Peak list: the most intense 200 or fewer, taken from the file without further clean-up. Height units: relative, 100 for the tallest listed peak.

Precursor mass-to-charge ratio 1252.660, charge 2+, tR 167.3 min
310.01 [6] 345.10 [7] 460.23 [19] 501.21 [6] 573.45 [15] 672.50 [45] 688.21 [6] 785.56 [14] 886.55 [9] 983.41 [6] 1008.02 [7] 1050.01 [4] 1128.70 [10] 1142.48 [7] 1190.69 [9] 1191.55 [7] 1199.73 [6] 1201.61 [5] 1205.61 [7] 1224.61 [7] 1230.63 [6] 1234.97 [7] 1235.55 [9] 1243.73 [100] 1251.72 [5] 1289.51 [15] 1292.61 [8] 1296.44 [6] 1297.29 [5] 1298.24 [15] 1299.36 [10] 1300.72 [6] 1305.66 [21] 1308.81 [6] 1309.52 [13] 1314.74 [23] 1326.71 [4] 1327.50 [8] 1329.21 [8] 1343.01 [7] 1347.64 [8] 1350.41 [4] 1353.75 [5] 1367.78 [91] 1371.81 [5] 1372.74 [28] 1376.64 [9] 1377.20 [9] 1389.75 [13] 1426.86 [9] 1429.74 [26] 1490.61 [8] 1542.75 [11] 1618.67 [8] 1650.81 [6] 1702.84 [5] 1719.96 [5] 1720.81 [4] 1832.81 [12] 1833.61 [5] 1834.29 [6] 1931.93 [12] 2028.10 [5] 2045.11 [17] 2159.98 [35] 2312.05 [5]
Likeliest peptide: GYAGGSVIQEIDDANQTLVIDGIR, 0.99
Calculated monoisotopic mass: 2503.2554 Da
Matched intensity: 54%
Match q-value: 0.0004
Protein: Glyceraldehyde 3-phosphate dehydrogenase, NAD(P) binding domain-containing protein (dsmv_0565, S7TGY4)
Protein positions: 67-90
Precursor neutral mass: 2503.305 Da
Peak identities: 345.10 (y3); 460.23 (y4); 573.45 (y5); 672.50 (y6); 785.56 (y7); 886.55 (y8); 1128.70 (y10); 1199.73 (y11); 1314.74 (y12); 1429.74 (y13); 1542.75 (y14); 1050.01 (y19^2); 1190.69 (b12); 1305.66 (b13); 1376.64 (b14); 1490.61 (b15); 1618.67 (b16); 1719.96 (b17); 1832.81 (b18); 1931.93 (b19); 2045.11 (b20); 2159.98 (b21); 1702.84 (b17-NH3); 2028.10 (b20-NH3); 2312.05 (b23-H2O); 1243.73 (p-H2O^2); 1191.55 (b12 isotope); 1720.81 (b17 isotope)

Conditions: Taxonomy: Desulfococcus multivorans DSM 2059. Conditions of this sample: strain: 1be1 (DSM 2059); material: cells; extract: whole-cell lysate, tryptic digest (soluble proteins, shotgun). The digest was prepared with trypsin. The mass spectrometer used for acquisition was Bruker Daltonics amaZon series. Fragment tolerance: 0.5 m/z.